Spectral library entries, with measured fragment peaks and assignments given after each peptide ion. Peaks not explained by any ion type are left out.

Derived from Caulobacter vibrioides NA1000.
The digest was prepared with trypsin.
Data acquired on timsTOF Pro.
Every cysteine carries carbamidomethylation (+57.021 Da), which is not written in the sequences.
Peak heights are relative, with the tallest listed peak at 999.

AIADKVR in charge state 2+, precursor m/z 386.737
-----
{"mz": 588.345, "int": 999} <y5>
{"mz": 402.281, "int": 305} <y3>
{"mz": 517.306, "int": 255} <y4>
{"mz": 571.321, "int": 112} <y5-NH3>
{"mz": 500.283, "int": 107} <y4-NH3>
{"mz": 414.235, "int": 81} <int. ADKV>
{"mz": 701.431, "int": 33} <y6>
{"mz": 499.297, "int": 28} <y4-H2O>
{"mz": 570.329, "int": 27} <y5-H2O>
{"mz": 257.157, "int": 23} <y2-NH3>
{"mz": 294.671, "int": 18} <y5++>
{"mz": 244.127, "int": 16} <int. DK>
{"mz": 274.188, "int": 13} <y2>
{"mz": 343.195, "int": 12} <int. DKV>
-----
How sure: near certain, 99%

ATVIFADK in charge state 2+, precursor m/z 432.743
-----
{"mz": 480.244, "int": 999} <y4>
{"mz": 593.330, "int": 839} <y5>
{"mz": 692.396, "int": 624} <y6>
{"mz": 333.175, "int": 317} <y3>
{"mz": 262.140, "int": 185} <y2>
{"mz": 334.137, "int": 119} <int. FAD>
{"mz": 793.439, "int": 70} <y7>
-----
How sure: near certain, 99%

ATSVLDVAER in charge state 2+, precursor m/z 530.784
-----
{"mz": 702.376, "int": 999} <y6>
{"mz": 589.294, "int": 536} <y5>
{"mz": 474.267, "int": 228} <y4>
{"mz": 242.114, "int": 166} <b3-H2O>
{"mz": 888.478, "int": 166} <y8>
{"mz": 801.446, "int": 64} <y7>
{"mz": 359.195, "int": 61} <b4>
-----
How sure: near certain, 99%